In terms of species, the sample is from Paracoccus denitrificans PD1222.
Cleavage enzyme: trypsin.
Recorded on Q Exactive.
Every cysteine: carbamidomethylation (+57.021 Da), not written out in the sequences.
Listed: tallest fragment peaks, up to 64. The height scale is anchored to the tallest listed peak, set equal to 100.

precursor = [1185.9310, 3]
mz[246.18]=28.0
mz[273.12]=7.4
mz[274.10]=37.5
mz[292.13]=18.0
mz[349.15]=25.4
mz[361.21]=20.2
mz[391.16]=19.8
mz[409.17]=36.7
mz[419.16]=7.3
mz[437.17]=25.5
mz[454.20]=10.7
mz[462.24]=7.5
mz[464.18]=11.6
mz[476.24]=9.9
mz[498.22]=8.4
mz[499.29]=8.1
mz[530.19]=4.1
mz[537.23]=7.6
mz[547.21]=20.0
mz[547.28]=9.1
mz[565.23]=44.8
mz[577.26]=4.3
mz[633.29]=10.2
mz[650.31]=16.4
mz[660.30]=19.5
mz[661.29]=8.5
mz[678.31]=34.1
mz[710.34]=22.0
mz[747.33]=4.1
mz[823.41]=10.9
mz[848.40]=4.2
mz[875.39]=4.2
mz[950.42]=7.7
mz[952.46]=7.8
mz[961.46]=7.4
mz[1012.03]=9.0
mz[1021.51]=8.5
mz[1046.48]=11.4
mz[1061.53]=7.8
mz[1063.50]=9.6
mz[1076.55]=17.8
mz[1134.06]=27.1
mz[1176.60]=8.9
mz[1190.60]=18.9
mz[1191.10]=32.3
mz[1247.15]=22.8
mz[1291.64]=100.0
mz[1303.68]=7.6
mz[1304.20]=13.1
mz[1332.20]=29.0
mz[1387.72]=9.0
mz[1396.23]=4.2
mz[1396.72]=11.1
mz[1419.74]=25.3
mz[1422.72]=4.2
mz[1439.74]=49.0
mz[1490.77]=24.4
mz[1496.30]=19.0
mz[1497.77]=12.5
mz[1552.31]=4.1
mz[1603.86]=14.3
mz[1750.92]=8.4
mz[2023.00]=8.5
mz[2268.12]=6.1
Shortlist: {"TDGYQISQGLLLDEGSQFLAKPELEIYADDVK": 0.99}
PTMs: none | Theoretical neutral mass: 3554.7668 Da | Mass error: +1.2 ppm | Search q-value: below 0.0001 | Source protein: SufBD protein (Pden_3967, A1B939) | Protein positions: 346-377 | Taxon: Paracoccus denitrificans | Precursor neutral mass: 3554.771 Da | Order not fixed by the main ion series: T1-G3, G15-Q17, P22-L24, V31-K32
Assigned peaks: {"y2": 246.18, "y3": 361.21, "y4": 476.24, "y5": 547.28, "y6": 710.34, "y7": 823.41, "y8": 952.46, "y11": 1291.64, "y12": 1419.74, "y13": 1490.77, "y14": 1603.86, "y15": 1750.92, "y18 2+": 1012.03, "y19 2+": 1076.55, "y20 2+": 1134.06, "y21 2+": 1190.60, "y22 2+": 1247.15, "y23 2+": 1303.68, "y24 2+": 1332.20, "y25 2+": 1396.23, "y26 2+": 1439.74, "y27 2+": 1496.30, "b3": 274.10, "b4": 437.17, "b5": 565.23, "b6": 678.31, "b9": 950.42, "b10": 1063.50, "b11": 1176.60, "y25-NH3 2+": 1387.72, "b4-H2O": 419.16, "b6-H2O": 660.30, "b7-H2O": 747.33, "b8-H2O": 875.39, "b10-NH3": 1046.48, "a4": 409.17, "a5": 537.23, "a6": 650.31, "int SQG": 273.12, "int YQ": 292.13, "int GYQ": 349.15, "int GYQI": 462.24, "int DGYQ": 464.18, "y21 2+ M+1": 1191.10}